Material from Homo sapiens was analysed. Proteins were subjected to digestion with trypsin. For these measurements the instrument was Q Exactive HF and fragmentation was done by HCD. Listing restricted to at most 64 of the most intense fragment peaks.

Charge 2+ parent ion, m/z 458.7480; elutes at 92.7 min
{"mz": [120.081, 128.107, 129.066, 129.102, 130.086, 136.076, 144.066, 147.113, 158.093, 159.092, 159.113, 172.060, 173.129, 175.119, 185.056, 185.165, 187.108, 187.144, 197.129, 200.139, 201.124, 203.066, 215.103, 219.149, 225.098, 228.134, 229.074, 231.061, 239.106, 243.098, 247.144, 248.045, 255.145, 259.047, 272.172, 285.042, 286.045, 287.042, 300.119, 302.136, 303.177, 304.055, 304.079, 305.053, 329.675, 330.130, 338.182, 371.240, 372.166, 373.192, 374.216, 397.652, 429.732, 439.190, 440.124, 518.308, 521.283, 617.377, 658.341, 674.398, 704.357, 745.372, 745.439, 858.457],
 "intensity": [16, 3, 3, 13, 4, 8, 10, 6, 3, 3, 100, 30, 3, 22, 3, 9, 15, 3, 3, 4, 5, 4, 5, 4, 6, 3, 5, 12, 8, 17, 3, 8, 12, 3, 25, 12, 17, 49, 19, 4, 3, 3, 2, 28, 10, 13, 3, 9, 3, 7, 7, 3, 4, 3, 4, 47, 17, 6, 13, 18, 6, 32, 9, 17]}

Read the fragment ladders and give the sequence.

The uncharged mass of the precursor at m/z 458.7480 (2+) is 915.481 Da.

We read the y series from the C-terminus, starting from water plus a proton (19.018):
y1 175.119: +156.101 = R
y2 272.172: +97.053 = P
y3 371.240: +99.068 = V
y4 518.308: +147.068 = F
y5 617.377: +99.069 = V
y6 674.398: +57.021 = G
y7 745.439: +71.041 = A
From: last y ion; to: whole peptide (MH+); difference: 171.05 = a mass that would fit G + N

In the b series, reading runs from the N-terminus and begins at a proton (1.007):
b(n) 172.060: +171.053 = a mass that would fit G + N
b(n) 243.098: +71.038 = A
b(n) 300.119: +57.021 = G

Reading, N- to C-terminus: [171.053 Da]AGVFVPR (unresolved stretches are given as masses).

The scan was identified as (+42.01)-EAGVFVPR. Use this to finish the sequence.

The gap of 171.053 is (+42.01)-E, calculated 171.053.
Whole peptide: calculated 915.481 Da, measured 915.481.

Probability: 90%
What each peak is: 120.08 immonium F, 144.07 a1, 158.09 y1-NH3, 172.06 b1, 175.12 y1, 215.10 a2, 228.13 int. AGV, 243.10 b2, 255.15 y2-NH3, 272.17 y2, 300.12 b3, 371.24 y3, 518.31 y4, 617.38 y5, 674.40 y6, 745.44 y7